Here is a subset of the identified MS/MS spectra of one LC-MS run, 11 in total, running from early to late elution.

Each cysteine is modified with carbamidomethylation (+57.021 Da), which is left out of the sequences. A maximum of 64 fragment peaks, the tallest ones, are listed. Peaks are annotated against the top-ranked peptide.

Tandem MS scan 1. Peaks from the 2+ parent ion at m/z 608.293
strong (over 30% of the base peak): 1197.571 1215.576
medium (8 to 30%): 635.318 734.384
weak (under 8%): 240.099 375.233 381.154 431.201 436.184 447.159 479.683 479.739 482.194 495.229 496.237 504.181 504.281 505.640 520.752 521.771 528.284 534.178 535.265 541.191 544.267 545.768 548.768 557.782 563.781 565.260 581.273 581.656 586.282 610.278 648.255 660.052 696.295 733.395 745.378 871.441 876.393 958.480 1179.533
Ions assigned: y3 +TVR (375.233); y4 +E (504.281); y5 +M (635.318); y6 +V (734.384); y7 +H (871.441); y8 +S (958.480); y8²⁺ (479.739); b4 (482.194); b5 +V (581.273); y9-NH3²⁺ (535.265); b2-H2O (240.099); precursor (1215.576)
Likeliest peptide: EQSHVMETVR, 98%
Calculated mass: 1214.5714 Da
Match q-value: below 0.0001
Order taken from the database: E1-Q2, T8-R10

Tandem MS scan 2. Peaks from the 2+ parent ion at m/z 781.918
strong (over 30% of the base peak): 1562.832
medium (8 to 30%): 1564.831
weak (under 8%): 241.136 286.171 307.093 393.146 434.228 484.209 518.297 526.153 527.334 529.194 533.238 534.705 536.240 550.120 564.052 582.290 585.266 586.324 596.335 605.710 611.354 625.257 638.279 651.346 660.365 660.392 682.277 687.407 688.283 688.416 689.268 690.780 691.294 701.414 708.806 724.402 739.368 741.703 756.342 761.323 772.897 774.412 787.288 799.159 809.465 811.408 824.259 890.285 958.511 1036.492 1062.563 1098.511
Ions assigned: y5 (527.334); y10 (1062.563); y12²⁺ +EK (660.365); y13²⁺ +K (724.402); b9 (1036.492); y12-H2O²⁺ (651.346); precursor (1562.832)
Likeliest peptide: DKEKPSDHVPVVGR, 90%
Calculated mass: 1561.8213 Da
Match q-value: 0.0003
Order taken from the database: E3-K4, P5-V9, P10-R14

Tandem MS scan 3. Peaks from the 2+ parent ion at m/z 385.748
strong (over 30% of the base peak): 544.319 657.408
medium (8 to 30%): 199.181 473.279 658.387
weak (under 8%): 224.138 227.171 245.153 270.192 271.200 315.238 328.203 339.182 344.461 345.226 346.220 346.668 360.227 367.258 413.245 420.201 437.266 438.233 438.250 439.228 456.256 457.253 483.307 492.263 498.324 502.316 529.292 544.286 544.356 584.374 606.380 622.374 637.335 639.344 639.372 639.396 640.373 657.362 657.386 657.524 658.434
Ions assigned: y3 +LGR (345.226); y4 +Q (473.279); y5 +A (544.319); y6 +L (657.408); b2 +IL (227.171); y3-NH3 (328.203); y4-NH3 (456.256); y6-NH3 (640.373); a2 (199.181)
Likeliest peptide: ILAQLGR, 95%
Calculated mass: 769.4810 Da
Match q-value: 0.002
Order taken from the database: L5-R7

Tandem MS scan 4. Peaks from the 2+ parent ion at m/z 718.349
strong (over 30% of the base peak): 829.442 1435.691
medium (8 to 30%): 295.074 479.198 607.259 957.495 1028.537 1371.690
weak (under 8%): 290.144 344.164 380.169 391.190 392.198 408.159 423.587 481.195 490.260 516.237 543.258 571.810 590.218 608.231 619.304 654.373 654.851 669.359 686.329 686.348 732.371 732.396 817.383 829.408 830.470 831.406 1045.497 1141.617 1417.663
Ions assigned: y2 +DR (290.144); y3 +T (391.190); y4 +V (490.260); y5 +E (619.304); y6 +L (732.396); y7 +P (829.442); y8 +Q (957.495); y9 +A (1028.537); y10 +I (1141.617); b2 +M[Oxidation]M[Oxidation] (295.074); b3 +I (408.159); b4 +A (479.198); b5 +Q (607.259); b7 +PL (817.383); b9 +EV (1045.497); b3-CH4SO (344.164); b5-CH4SO (543.258); a3 (380.169); precursor-CH4SO²⁺ (686.348); precursor (1435.691)
Likeliest peptide: M[Oxidation]M[Oxidation]IAQPLEVTDR, 99%
Calculated mass: 1434.6847 Da
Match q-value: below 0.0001
Order taken from the database: D11-R12

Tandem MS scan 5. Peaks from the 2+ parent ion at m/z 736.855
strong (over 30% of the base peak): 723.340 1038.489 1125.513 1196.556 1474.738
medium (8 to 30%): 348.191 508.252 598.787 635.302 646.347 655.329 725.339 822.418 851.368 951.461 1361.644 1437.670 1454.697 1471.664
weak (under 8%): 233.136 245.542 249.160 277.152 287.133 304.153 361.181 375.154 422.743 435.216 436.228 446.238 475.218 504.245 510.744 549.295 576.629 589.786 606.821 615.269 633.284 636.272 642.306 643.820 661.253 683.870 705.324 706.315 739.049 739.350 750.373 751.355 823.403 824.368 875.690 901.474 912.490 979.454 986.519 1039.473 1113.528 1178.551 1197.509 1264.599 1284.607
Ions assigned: y3 +GER (361.181); y4 +F (508.252); y6 +SQ (723.340); y7 +V (822.418); y8 +E (951.461); y9 +S (1038.489); y10 +S (1125.513); y11 +A (1196.556); y11²⁺ (598.787); y12²⁺ +L (655.329); b2 +YL (277.152); b3 +A (348.191); b4 +S (435.216); b7 +SEV (750.373); y2-NH3 (287.133); y6-H2O (705.324); y6-NH3 (706.315); y9-H2O²⁺ (510.744); y11-H2O (1178.551); y11-H2O²⁺ (589.786); b5-H2O (504.245); b6-H2O (633.284); a2 (249.160); int. ASSE (375.154)
Likeliest peptide: YLASSEVSQFGER, 99%
Calculated mass: 1471.6943 Da
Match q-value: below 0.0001
Order taken from the database: S8-Q9, G11-R13

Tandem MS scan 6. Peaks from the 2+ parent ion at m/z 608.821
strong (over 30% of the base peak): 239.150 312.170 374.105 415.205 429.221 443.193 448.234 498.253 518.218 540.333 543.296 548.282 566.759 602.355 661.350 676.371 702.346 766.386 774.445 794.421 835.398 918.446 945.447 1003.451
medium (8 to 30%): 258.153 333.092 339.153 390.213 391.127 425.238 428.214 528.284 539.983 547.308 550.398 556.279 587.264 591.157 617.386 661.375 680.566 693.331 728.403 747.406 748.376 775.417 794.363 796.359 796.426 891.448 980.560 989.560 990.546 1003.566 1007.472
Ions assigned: y4 (390.213); y6 +TG (548.282); y7 +L (661.375); y8 +I (774.445); y11²⁺ +PDV (543.296); b4 (443.193); b5 +I (556.279); y5-H2O (429.221); a5 (528.284)
Likeliest peptide: MPDVILTGASGR, 90%
Calculated mass: 1215.6282 Da
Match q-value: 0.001
Order taken from the database: P2-V4, T7-G8, A9-R12

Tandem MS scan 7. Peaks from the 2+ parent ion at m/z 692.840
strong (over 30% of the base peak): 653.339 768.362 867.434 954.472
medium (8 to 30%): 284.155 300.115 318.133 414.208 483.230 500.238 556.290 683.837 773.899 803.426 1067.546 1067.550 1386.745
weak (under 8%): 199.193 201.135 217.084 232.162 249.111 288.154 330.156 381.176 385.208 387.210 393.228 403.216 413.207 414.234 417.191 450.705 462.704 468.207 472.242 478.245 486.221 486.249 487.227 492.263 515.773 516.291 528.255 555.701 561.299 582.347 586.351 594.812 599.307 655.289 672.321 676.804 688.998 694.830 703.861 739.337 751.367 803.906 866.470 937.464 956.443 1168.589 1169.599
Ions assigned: y3 +FAR (393.228); y4 +Y (556.290); y5 +P (653.339); y6 +D (768.362); y7 +V (867.434); y8 +S (954.472); y9 +I (1067.550); y10 +T (1168.589); b2 +TD (217.084); b3 +T (318.133); b3-H2O (300.115); b4-H2O (413.207); b5-H2O (500.238); b6-H2O (599.307); precursor-H2O²⁺ (683.837); y10+i (1169.599)
Likeliest peptide: TDTISVDPYFAR, 99%
Calculated mass: 1383.6670 Da
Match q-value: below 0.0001
Order taken from the database: T1-D2, F10-R12

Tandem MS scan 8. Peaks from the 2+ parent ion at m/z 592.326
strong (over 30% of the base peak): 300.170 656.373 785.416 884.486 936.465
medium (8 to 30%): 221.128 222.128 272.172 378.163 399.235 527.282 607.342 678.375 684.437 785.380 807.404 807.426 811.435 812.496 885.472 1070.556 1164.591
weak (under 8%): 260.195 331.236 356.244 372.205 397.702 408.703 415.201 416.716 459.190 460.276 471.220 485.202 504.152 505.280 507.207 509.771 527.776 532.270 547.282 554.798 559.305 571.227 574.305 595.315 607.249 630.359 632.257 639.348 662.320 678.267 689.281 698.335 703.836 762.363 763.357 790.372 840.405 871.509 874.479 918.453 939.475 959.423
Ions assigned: y6 (656.373); y7 +E (785.416); y8 +V (884.486); y9 +W (1070.556); b2 +LW (300.170); b3 +V (399.235); y6-NH3 (639.348); y9-NH3²⁺ (527.282); a2 (272.172)
Likeliest peptide: LWVEPELAAR, 90%
Calculated mass: 1182.6397 Da
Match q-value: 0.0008
Order taken from the database: P5-R10
Further peaks fit a co-eluting peptide: TFEEAFEAIK [z=2] - y2 (260.195); y3 (331.236); b3 (378.163); y4 (460.276); b4 (507.207); y5 (607.342); y7 (807.426); y8 (936.465)

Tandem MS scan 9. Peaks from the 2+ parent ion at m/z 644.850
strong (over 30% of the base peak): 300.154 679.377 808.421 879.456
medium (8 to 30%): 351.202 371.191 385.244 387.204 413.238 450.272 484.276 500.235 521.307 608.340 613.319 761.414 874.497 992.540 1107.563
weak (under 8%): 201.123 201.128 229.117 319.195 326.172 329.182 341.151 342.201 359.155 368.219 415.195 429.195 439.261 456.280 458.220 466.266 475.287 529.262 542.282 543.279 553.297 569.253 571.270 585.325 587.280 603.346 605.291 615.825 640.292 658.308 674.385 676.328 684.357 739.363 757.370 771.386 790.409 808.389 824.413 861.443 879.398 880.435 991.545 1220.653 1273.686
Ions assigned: y3 +TAK (319.195); y5 +GV (475.287); y6 +Q (603.346); y7 +A (674.385); y8 +S (761.414); y9 +L (874.497); b4 (415.195); y2-NH3 (201.123); y7-NH3²⁺ (329.182); a4 (387.204)
Likeliest peptide: [Gln->pyro-Glu]-QVGFLSAQGVTAK, 90%
Calculated mass: 1287.6823 Da
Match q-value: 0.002
Order taken from the database: Q1-F4, G9-V10, T11-K13

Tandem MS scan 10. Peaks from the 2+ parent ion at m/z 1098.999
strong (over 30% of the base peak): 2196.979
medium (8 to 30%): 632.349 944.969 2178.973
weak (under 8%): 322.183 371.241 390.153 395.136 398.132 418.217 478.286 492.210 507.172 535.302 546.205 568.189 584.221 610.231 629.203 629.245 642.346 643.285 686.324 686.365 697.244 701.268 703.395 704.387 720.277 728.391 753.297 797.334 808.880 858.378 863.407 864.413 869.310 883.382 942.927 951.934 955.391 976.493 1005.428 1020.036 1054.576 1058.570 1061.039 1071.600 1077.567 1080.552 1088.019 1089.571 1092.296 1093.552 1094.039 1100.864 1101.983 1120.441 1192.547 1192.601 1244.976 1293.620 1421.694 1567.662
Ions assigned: y2 +FR (322.183); y4 +GV (478.286); y5 +G (535.302); y6 +P (632.349); y7 +A (703.395); y8 +C (863.407); y9 +I (976.493); y10 +T (1077.567); y11 +D (1192.601); y12 +T (1293.620); y14 +GA (1421.694); y18²⁺ (951.934); b5 (629.245); b9 (1005.428); b10 +D (1120.441); y7-NH3 (686.365); y18-H2O²⁺ (942.927); y8+i (864.413)
Likeliest peptide: FFSCSFGATDTICAPGGVFR, 99%
Calculated mass: 2195.9768 Da
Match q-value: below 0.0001
Order taken from the database: S3-S5, G7-A8, G17-V18, F19-R20

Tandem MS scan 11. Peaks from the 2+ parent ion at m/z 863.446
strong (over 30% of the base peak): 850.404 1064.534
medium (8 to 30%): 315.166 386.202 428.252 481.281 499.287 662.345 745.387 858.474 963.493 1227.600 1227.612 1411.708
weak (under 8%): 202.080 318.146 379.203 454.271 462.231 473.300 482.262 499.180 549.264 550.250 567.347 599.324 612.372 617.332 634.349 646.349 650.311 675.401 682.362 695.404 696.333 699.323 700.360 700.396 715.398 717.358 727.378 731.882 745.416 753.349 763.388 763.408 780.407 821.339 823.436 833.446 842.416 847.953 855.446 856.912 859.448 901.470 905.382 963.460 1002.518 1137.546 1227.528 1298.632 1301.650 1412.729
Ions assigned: y5 (549.264); y6 +F (696.333); y7 +G (753.349); y8 +P (850.404); y9 +L (963.493); y10 +T (1064.534); y11 +Y (1227.600); y12 +A (1298.632); y13 +L (1411.708); b2 +SN (202.080); b3 +I (315.166); b4 +L (428.252); b5 +A (499.287); b6 +Y (662.345); b7 +T (763.408); b5-H2O (481.281); b5-NH3 (482.262); b7-H2O (745.387); b8-H2O (858.474); b8-NH3 (859.448)
Likeliest peptide: SNILAYTLPGFATSDR, 99%
Calculated mass: 1724.8733 Da
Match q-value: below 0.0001
Order taken from the database: S1-N2, A12-R16

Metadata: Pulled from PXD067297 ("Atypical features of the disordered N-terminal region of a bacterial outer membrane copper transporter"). The biological material was derived from Caulobacter vibrioides NA1000. Conditions of this sample: strain: NA1000; medium: PYE. The peptides come from proteins digested with trypsin. The spectra were recorded on timsTOF Pro.